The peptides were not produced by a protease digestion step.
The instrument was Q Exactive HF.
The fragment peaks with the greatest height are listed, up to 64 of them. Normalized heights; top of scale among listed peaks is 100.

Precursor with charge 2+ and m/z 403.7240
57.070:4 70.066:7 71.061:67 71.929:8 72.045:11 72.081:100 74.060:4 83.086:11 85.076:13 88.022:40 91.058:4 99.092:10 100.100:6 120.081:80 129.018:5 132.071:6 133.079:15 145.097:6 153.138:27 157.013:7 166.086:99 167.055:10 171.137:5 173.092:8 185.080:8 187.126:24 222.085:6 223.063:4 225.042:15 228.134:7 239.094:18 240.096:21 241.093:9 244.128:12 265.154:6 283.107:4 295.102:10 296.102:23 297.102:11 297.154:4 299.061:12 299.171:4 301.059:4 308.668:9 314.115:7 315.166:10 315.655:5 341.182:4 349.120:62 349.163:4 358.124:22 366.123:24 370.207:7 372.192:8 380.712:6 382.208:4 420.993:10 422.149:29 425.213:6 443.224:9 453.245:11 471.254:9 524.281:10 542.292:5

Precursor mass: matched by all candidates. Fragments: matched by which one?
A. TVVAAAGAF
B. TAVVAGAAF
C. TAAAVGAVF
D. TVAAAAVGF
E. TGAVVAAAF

Select C (TAAAVGAVF). b and y ions matched: 1 for A, 2 for B, 7 for C, 1 for D and 1 for E.

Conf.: confident, 98%
Peak labels:
72.081,imm(V)
74.060,a1
120.081,imm(F)
145.097,a2
166.086,y1
173.092,b2
228.134,int(AVG)
244.128,b3
265.154,y2
297.154,b4-H2O
299.171,int(AAVG)
315.166,b4
453.245,b6-H2O
471.254,b6
524.281,b7-H2O
542.292,b7